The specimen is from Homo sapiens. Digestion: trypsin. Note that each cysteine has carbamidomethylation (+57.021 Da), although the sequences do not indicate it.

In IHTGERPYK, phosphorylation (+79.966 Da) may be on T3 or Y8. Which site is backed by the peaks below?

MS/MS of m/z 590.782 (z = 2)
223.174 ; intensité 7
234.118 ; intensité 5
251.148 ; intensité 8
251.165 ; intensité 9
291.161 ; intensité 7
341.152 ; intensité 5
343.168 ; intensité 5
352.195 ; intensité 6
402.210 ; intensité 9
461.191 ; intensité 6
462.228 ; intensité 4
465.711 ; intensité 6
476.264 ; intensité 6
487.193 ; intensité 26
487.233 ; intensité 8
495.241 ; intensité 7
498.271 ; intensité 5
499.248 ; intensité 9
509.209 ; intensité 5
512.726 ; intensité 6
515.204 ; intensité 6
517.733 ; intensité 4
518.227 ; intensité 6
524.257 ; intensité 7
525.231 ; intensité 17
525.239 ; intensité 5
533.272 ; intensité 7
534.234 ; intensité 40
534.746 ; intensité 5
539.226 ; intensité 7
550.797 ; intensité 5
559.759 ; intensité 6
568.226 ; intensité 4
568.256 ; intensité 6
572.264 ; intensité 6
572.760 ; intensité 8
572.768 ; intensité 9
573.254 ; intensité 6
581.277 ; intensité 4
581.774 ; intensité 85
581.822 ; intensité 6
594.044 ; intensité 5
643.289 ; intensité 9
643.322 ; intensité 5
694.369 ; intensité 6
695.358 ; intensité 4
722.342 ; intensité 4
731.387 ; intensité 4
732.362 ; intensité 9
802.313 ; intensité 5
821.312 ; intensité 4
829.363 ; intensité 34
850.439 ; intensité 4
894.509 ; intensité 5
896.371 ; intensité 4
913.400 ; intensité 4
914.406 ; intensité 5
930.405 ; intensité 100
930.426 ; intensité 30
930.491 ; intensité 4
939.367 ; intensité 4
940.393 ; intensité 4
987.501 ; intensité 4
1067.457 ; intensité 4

Evidence: y3 at 487.193, y4 at 643.289 and y6 at 829.363. Fits Y8. Does not fit T3. IHTGERPY(+79.97)K, modified at Y8.

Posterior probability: 90%
Also possible: LHTGERPY(+79.97)K (confidence 5%)
Explained peaks for the first candidate: 251.15 b2, 343.17 GER internal, 352.20 b3, 465.71 y7++, 487.19 y3, 509.21 b8-NH3++, 517.73 b8++, 525.23 y8-H2O++, 534.23 y8++, 581.77 prec-H2O++, 643.29 y4, 694.37 b6, 829.36 y6, 930.41 y7, 1067.46 y8